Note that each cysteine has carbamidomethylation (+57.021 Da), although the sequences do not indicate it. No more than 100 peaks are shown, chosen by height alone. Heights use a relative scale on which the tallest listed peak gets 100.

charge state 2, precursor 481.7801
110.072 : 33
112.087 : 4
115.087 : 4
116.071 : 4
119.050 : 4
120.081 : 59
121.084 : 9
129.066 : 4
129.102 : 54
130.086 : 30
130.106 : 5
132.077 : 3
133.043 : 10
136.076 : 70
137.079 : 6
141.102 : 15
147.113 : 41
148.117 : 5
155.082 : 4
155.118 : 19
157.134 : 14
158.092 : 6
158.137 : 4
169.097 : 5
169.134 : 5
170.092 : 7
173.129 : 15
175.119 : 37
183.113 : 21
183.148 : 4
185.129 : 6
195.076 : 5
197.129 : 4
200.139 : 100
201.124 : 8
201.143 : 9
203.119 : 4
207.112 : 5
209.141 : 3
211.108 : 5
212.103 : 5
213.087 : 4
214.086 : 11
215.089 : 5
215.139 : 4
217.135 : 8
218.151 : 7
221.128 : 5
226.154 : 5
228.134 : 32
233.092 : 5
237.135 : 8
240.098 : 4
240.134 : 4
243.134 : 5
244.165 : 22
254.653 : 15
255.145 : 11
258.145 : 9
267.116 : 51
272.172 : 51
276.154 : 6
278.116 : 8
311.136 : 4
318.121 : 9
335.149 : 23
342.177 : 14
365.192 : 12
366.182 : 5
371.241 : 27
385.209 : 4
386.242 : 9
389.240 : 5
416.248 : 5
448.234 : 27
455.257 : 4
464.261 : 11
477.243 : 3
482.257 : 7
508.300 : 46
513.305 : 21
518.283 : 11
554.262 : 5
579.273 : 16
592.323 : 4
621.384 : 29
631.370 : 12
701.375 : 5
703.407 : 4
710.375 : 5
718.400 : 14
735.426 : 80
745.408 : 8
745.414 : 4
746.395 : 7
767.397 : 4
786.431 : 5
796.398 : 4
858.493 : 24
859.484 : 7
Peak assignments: 200.139 (a2), 735.426 (y6), 272.172 (y2), 508.300 (y4), 175.119 (y1), 110.072 (Imm-H), 228.134 (b2), 621.384 (y5), 371.241 (y3), 254.653 (y4 2+), 342.177 (b3), 718.400 (y6-NH3), 365.192 (internal-NLH), 255.145 (y2-NH3), 464.261 (internal-NLHV), 201.143 (a2 isotope), 158.092 (y1-NH3), 211.108 (b2-NH3), 416.248 (y7-NH3 2+), 592.323 (b5), 455.257 (b4), 112.087 (Imm-R-NH3)
Best hit: NINLHVPR
Chance of being right: 99%
Modifications: none | Explained intensity: 39% | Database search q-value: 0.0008 | Observed mass: 961.546 Da

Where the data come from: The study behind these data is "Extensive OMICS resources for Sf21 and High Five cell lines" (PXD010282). The study covers Spodoptera frugiperda and Trichoplusia ni. Sample details: strain: Sf21; material: cells; extract: tryptic peptides, high pH reversed-phase prefractionated; method: MaxQuant Andromeda peak list, HCD FTMS. Protease for the digest: trypsin. Fragment peaks have been charge-reduced to 1+ wherever their charge could be determined.